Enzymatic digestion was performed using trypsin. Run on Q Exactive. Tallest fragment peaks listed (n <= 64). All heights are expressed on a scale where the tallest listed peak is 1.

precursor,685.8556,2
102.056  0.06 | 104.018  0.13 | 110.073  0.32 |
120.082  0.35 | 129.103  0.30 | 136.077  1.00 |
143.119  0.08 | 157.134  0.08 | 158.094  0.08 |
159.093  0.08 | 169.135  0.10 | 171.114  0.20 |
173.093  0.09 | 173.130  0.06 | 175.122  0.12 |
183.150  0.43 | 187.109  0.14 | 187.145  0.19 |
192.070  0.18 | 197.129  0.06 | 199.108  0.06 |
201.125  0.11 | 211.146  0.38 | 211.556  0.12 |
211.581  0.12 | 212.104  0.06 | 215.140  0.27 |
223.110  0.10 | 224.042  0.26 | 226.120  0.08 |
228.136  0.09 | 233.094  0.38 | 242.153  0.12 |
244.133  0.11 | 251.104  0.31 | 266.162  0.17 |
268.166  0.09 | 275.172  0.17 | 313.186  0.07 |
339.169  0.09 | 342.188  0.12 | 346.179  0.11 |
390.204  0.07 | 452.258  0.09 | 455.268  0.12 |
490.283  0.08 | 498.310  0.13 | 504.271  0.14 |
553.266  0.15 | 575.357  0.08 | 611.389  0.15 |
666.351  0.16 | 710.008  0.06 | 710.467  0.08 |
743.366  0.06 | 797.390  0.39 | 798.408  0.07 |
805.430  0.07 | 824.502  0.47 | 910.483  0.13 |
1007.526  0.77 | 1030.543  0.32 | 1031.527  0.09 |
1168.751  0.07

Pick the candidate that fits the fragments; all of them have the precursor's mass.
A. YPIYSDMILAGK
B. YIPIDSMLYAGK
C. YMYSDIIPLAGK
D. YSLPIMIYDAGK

Option: D; peptide: YSLPIMIYDAGK.

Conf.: 0.99
Assigned peaks: {"129.103": "y1-H2O", "136.077": "Y immonium", "187.109": "y2-NH3", "223.110": "a2", "233.094": "b2-H2O", "251.104": "b2", "275.172": "y3", "342.188": "int. PIM", "346.179": "b3-H2O", "390.204": "y4", "504.271": "y9^2", "553.266": "y5", "666.351": "y6", "797.390": "y7", "910.483": "y8", "1007.526": "y9"}